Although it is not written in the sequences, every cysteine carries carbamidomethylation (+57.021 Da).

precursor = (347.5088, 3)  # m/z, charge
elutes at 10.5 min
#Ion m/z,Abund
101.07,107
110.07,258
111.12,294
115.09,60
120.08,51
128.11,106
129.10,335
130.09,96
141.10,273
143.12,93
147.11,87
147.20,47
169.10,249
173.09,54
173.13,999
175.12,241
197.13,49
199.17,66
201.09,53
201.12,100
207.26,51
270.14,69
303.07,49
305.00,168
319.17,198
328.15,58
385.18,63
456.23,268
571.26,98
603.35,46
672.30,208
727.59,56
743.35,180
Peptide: TVPATDHSGR, probability 99%
Mods: none; Molecular formula: C42H69N15O16; Theoretical neutral mass: 1039.5047 Da; Matched intensity: 63%; Bond coverage: 7 of 9; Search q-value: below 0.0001; Measured neutral mass: 1039.505 Da; Order not fixed by the main ion series: T1-V2, S8-G9
Marked peaks: 110.07 [H immonium], 141.10 [int(PA-CO)], 169.10 [int(PA)], 173.09 [int(AT)], 173.13 [a2], 175.12 [y1], 197.13 [int(VP)], 201.12 [b2], 319.17 [y3], 385.18 [int(PATD)], 456.23 [y4], 571.26 [y5], 672.30 [y6], 743.35 [y7]

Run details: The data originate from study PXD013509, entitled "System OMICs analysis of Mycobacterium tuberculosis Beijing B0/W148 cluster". The origin of the sample is Mycobacterium tuberculosis. Proteolysis was carried out with trypsin. Tandem mass spectra were obtained on Q Exactive.